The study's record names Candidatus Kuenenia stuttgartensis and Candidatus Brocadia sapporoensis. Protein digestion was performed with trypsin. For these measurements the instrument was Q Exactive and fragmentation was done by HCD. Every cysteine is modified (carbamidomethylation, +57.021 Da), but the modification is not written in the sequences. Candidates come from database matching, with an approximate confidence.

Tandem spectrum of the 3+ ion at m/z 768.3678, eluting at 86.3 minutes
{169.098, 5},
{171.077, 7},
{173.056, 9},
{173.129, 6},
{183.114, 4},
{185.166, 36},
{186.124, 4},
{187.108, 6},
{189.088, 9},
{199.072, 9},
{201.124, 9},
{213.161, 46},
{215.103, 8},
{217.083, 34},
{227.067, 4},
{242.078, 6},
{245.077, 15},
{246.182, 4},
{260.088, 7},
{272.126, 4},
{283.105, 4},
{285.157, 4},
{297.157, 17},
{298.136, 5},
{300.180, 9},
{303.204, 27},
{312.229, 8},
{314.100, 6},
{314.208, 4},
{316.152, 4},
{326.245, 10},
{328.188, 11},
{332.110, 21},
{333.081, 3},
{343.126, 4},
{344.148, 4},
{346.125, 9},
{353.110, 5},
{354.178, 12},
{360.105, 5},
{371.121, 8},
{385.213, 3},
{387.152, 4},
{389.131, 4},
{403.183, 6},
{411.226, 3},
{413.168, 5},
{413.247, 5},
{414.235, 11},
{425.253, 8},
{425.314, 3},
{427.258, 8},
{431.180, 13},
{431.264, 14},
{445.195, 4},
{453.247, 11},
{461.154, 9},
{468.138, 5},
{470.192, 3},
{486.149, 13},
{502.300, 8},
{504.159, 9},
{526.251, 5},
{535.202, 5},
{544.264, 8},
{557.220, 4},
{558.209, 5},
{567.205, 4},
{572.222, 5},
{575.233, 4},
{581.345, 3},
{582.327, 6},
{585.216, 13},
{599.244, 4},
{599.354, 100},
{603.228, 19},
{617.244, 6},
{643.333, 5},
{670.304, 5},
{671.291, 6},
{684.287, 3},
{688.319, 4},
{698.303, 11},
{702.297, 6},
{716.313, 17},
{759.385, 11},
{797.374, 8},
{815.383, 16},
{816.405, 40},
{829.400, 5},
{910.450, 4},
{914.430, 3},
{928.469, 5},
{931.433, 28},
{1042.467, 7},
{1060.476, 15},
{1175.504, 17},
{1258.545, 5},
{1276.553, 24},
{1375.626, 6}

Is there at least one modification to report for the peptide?
No modification to report.

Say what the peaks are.
246.182 y(2)+ | 303.204 y(3)+ | 431.264 y(4)+ | 502.300 y(5)+ | 599.354 y(6)+ | 300.180 y(6)++ | 759.385 y(7)+ | 816.405 y(8)+ | 931.433 y(9)+ | 1060.476 y(10)+ | 1175.504 y(11)+ | 1276.553 y(12)+ | 1375.626 y(13)+ | 688.319 y(13)++ | 173.056 b(2)+ | 260.088 b(3)+ | 389.131 b(4)+ | 504.159 b(5)+ | 603.228 b(6)+ | 716.313 b(7)+ | 815.383 b(8)+ | 928.469 b(9)+ | 414.235 y(4)-NH3+ | 582.327 y(6)-NH3+ | 1042.467 y(10)-H2O+ | 1258.545 y(12)-H2O+ | 242.078 b(3)-H2O+ | 371.121 b(4)-H2O+ | 486.149 b(5)-H2O+ | 585.216 b(6)-H2O+ | 698.303 b(7)-H2O+ | 797.374 b(8)-H2O+ | 910.450 b(9)-H2O+ | 575.233 a(6)+ | 169.098 int. PA | 173.129 int. VT-CO | 183.114 int. VT-H2O | 185.166 int. VI-CO | 187.108 int. DV-CO | 189.088 int. SE-CO | 199.072 int. SE-H2O | 201.124 int. VT | 213.161 int. VI | 215.103 int. DV | 217.083 int. SE | 227.067 int. ED-H2O | 245.077 int. ED | 285.157 int. QGV | 297.157 int. PAQ | 312.229 int. VIV | 314.100 int. DSE-H2O | 314.208 int. LVT | 316.152 int. VTD | 326.245 int. IVL | 328.188 int. DVI | 332.110 int. DSE | 344.148 int. EDV | 346.125 int. TDE | 354.178 int. PAQG | 360.105 int. DED | 425.314 int. VIVL | 427.258 int. DVIV | 431.180 int. SEDV | 445.195 int. VTDE | 453.247 int. PAQGV | 461.154 int. TDED

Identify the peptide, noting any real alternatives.
* GDSEDVIVLVTDEDGCPAQGVK (99%)

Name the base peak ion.
mz=599.354; ion=y(6)+; description=the last 6 residues (PAQGVK), charge 1+